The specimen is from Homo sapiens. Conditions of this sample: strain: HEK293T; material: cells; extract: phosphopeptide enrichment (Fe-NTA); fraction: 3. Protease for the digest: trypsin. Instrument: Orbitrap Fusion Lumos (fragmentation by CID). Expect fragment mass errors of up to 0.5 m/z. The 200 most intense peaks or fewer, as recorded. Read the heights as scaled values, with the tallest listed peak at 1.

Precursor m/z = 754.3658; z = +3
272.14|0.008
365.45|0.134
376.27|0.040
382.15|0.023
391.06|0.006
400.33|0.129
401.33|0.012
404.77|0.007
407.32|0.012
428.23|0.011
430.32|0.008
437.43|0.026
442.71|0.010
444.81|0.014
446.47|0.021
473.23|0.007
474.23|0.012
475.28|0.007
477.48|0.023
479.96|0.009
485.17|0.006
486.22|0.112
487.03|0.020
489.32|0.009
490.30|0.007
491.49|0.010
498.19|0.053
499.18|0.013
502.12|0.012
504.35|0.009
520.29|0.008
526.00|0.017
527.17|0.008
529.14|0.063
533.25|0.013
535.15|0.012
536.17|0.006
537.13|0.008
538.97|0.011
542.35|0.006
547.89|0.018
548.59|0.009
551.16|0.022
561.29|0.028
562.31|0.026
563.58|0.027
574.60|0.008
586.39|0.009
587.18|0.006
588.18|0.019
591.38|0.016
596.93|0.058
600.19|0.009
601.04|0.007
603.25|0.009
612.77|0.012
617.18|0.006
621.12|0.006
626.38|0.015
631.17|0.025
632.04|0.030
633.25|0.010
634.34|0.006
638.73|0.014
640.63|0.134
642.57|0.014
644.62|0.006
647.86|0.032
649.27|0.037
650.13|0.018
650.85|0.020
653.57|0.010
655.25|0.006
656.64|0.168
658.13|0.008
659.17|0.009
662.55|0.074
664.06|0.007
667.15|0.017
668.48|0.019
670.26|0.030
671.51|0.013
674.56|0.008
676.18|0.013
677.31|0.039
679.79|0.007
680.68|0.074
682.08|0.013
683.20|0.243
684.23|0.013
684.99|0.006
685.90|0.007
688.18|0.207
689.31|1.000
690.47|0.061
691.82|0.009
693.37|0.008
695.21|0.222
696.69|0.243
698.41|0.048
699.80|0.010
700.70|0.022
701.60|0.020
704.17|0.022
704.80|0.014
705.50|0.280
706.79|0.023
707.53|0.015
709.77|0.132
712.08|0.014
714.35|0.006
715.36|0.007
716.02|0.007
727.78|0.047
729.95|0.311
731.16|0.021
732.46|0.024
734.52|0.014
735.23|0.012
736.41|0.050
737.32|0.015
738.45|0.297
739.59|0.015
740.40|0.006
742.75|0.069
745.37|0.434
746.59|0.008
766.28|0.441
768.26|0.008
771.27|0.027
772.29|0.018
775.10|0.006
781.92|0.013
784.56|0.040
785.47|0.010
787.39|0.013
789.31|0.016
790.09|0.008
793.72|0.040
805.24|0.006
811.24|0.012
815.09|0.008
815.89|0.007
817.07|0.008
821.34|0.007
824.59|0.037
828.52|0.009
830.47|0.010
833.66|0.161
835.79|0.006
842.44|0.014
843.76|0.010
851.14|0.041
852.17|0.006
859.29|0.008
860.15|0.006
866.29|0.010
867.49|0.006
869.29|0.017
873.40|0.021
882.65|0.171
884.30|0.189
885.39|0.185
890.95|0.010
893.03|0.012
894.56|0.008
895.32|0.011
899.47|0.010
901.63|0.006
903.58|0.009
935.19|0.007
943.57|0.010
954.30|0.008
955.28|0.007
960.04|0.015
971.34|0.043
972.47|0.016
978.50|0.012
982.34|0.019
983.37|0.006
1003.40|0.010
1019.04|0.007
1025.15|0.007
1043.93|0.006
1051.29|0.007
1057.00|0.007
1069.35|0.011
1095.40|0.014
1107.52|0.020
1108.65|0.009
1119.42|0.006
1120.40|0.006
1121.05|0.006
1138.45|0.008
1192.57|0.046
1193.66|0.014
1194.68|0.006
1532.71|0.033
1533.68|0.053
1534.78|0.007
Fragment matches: y1 +K[+229.1629] at 376.27; y2 +T at 477.48; y8 at 1192.57; y12++ at 882.65; b2 +[+229.1629]-ST[+79.9663] at 498.19; b4 +PH at 732.46; b8++ at 640.63; b9++ +I at 696.69; b2-H3PO4 at 400.33; b6-H3PO4 at 971.34; b6-H3PO4++ at 486.22; b9-H3PO4++ at 647.86; b10-H3PO4++ at 738.45; y12-H3PO4++ or y11++ at 833.66; b2-H3PO4 iso1 at 401.33; b2 iso1 at 499.18; b6-H3PO4 iso1 at 972.47; y8 iso1 at 1193.66
Ranked matches:
- [+229.1629]-ST[+79.9663]PHRT[+79.9663]PIIT[+79.9663]PNTK[+229.1629], uncertain
- [+229.1629]-S[+79.9663]TPHRT[+79.9663]PIIT[+79.9663]PNTK[+229.1629], outside chance
The peaks do not settle the modification site.
Protein's organism: Homo sapiens | Precursor neutral mass: 2260.076 Da